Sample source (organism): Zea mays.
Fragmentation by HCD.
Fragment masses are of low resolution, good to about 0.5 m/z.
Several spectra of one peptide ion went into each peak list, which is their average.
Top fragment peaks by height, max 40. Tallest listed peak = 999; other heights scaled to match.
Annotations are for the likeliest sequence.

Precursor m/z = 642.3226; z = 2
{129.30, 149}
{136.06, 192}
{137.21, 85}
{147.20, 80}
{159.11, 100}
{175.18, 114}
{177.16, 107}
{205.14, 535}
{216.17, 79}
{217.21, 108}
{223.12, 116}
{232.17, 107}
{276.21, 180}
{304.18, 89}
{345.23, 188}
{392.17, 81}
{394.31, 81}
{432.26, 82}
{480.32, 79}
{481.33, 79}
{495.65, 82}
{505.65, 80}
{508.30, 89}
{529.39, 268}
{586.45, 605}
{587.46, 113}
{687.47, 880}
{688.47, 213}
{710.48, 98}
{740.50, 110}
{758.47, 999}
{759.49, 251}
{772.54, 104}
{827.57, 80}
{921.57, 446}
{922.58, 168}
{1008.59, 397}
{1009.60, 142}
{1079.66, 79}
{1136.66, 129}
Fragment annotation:
| m/z | ion |
|---|---|
| 175.18 | y1+ +R |
| 232.17 | y2+ +G |
| 432.26 | y4+ +SL |
| 529.39 | y5+ +P |
| 586.45 | y6+ +G |
| 687.47 | y7+ +T |
| 758.47 | y8+ +A |
| 921.57 | y9+ +Y |
| 1008.59 | y10+ +S |
| 1079.66 | y11+ +A |
| 1136.66 | y12+ +G |
| 205.14 | b2+ +FG |
| 276.21 | b3+ +A |
| 740.50 | y8-H2O+ |
| 508.30 | b5-H2O+ |
| 177.16 | a2+ |
| 345.23 | b4-H2O+ or y3+ |
| 136.06 | immonium Y |
| 587.46 | y6+ isotope |
| 688.47 | y7+ isotope |
| 759.49 | y8+ isotope |
| 922.58 | y9+ isotope |
| 1009.60 | y10+ isotope |
Putative peptide: FGASYATGPSLGR [firm]
Monoisotopic mass: 1282.6306 Da; Intensity explained: 80%; Order not shown by the fragments: S10-L11